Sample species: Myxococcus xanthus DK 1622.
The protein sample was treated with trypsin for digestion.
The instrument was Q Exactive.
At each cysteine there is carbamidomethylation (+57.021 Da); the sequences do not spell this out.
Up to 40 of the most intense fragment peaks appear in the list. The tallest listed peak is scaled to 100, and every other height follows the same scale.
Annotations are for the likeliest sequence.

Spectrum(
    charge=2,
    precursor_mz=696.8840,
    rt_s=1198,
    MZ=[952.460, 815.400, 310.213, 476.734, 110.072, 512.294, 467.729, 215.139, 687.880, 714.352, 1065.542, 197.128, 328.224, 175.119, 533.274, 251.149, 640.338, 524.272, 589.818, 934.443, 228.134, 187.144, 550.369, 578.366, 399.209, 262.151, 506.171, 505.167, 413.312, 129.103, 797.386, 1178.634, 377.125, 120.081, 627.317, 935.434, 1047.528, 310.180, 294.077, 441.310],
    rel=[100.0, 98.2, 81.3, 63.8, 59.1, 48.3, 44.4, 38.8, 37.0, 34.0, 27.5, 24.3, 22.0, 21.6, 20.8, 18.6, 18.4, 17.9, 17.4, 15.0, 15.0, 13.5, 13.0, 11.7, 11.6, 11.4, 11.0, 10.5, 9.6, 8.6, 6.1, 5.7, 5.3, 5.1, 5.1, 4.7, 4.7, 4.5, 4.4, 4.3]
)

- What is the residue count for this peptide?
  Number of residues: 12.

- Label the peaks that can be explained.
  y(1) +R (175.119), y(2) +S (262.151), y(3) +H (399.209), y(4) +I (512.294), y(5) +D (627.317), y(6) +S (714.352), y(7) +T (815.400), y(8) +H (952.460), y(8)²⁺ (476.734), y(9) +L (1065.542), y(9)²⁺ (533.274), y(10) +L (1178.634), y(10)²⁺ (589.818), y(11)²⁺ +T (640.338), b(2) +LT (215.139), b(3) +L (328.224), b(4) +L (441.310), b(5) +H (578.366), y(7)-H2O (797.386), y(8)-H2O (934.443), y(8)-NH3 (935.434), y(8)-H2O²⁺ (467.729), y(9)-H2O (1047.528), y(9)-H2O²⁺ (524.272), b(2)-H2O (197.128), b(3)-H2O (310.213), a(2) (187.144), a(4) (413.312), a(5) (550.369), parent-H2O²⁺ (687.880), LH internal (251.149), imm H (110.072)

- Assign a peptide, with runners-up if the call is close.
    LTLLHTSDIHSR (0.99)

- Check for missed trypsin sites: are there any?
  Zero.

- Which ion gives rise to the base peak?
  For m/z 952.460, the assignment is y(8): the last 8 residues (HTSDIHSR), charge 1+.

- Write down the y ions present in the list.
  y1, y2, y3, y4, y5, y6, y7, y8, y9, y10 and y11.

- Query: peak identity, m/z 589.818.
  The ion observed at m/z 589.818 is y(10)²⁺. It represents the last 10 residues (LLHTSDIHSR), charge 2+.